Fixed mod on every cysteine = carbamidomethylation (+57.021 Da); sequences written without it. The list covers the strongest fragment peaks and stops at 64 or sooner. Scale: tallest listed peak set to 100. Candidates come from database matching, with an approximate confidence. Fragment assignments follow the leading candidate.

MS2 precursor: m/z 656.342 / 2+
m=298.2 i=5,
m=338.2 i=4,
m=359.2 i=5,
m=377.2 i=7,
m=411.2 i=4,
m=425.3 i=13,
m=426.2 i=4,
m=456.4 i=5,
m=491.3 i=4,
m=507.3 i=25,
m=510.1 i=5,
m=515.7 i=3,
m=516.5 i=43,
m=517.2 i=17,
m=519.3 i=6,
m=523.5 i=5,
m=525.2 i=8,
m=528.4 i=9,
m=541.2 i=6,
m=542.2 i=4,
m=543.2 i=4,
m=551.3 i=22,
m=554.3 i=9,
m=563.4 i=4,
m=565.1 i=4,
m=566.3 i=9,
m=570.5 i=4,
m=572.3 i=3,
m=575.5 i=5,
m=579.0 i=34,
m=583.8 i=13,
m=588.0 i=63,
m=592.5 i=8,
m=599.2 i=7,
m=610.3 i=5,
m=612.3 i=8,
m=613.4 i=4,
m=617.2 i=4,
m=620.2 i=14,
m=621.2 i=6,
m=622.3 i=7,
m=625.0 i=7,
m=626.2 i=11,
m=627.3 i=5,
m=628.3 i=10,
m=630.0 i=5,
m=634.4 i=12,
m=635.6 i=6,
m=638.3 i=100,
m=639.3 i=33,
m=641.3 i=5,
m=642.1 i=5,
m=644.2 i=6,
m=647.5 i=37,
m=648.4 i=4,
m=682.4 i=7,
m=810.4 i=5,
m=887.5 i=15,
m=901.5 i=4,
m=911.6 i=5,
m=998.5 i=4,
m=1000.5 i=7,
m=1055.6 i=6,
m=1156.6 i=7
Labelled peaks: 425.3 y3; 554.3 y4; 682.4 y5; 810.4 y6; 911.6 y7; 998.5 y8; 1055.6 y9; 528.4 y9(2+); 592.5 y10(2+); 628.3 y11(2+); 887.5 b9; 1000.5 b10; 1156.6 b11; 579.0 b11(2+); 612.3 b7-H2O; 647.5 parent-H2O(2+); 426.2 y3 isotope
Peptide: GAQGSTQKEIRH
How sure: 99%
Modified residues: none
Chemical formula: C53H90N20O19
Theoretical neutral mass: 1310.6691 Da
Share of listed intensity explained: 26%
Cleavages seen: 11 of 11
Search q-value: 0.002
Protein match: Neuroserpin (SERPINI1, Q99574)
Position in protein: 63-74

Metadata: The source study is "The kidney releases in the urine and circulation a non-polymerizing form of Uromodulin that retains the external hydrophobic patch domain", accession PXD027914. Organism of origin: Homo sapiens. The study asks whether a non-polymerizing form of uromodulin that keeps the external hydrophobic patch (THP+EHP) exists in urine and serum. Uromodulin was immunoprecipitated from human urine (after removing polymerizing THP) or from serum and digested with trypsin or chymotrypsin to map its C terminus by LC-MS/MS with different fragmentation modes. Peptides were generated by digestion with chymotrypsin. MS2 fragmentation method: CID. Low-resolution MS/MS; allow 0.5 m/z on fragment masses.